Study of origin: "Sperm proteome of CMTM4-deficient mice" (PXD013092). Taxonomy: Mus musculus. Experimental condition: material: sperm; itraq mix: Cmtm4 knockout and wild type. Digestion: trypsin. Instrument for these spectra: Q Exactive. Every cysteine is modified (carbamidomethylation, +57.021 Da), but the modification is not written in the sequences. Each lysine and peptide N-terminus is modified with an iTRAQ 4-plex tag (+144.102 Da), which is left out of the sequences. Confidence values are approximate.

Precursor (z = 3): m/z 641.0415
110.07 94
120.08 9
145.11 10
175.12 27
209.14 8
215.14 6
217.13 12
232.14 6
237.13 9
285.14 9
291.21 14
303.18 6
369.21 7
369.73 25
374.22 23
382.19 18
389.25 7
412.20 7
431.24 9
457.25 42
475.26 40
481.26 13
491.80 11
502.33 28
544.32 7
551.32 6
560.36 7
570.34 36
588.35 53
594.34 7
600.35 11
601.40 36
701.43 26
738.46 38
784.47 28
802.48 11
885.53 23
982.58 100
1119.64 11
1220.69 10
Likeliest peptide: SAATLITHPFHVITLR
Reliability: almost certain
PTMs: only the fixed ones; Theoretical neutral mass: 1920.1067 Da; Mass error: -2.1 ppm; Bond coverage: 14 of 15; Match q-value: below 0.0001; Protein match: Mitochondrial carrier homolog 2 (Mtch2, Q791V5); Organism: Mus musculus
Annotated peaks: y8 = 982.58 | imm. H = 110.07 | b5 = 588.35 | b4-H2O = 457.25 | b4 = 475.26 | y6 = 738.46 | y5 = 601.40 | b5-H2O = 570.34 | y4 = 502.33 | b7-H2O = 784.47 | y1 = 175.12 | b6 = 701.43 | y6++ = 369.73 | b3 = 374.22 | y7 = 885.53 | internal-HPF = 382.19 | internal-PFHV = 481.26 | y9 = 1119.64 | y8++ = 491.80 | b7 = 802.48 | y10 = 1220.69 | tag ion = 145.11 | imm. F = 120.08 | internal-HV = 237.13 | internal-FH = 285.14 | internal-HV-CO = 209.14 | internal-PFHVI = 594.34 | y3 = 389.25 | internal-TL = 215.14 | y9-H2O++ = 551.32 | b1 = 232.14 | b2 = 303.18